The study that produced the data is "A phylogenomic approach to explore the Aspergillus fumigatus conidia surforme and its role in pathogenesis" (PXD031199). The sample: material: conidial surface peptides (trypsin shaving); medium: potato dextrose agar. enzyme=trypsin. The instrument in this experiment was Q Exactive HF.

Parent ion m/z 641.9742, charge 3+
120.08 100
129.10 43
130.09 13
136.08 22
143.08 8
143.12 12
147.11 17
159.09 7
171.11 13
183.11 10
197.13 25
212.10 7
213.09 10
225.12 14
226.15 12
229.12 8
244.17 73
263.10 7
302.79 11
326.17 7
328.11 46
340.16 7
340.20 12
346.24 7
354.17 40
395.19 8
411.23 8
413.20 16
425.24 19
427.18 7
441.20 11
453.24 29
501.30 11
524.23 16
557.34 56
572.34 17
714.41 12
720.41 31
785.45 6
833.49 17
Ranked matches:
* VAFDDDTNGGFAAAAGSIPK (confidence 0.90)
Error: -0.1 ppm
Bond coverage: 7 of 19
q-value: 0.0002
Measured neutral mass: 1922.901 Da
Residues whose order the peaks leave open: V1-A2, F3-F11, G16-I18
Fragment annotation: Imm-F 120.08, y2+ 244.17, y1-H2O+ 129.10, y1+ 147.11, y6+ 572.34, y1-NH3+ 130.09, b2+ 171.11, y2-H2O+ 226.15, y8+ 714.41, a2+ 143.12, y5+ 501.30, y9+ 785.45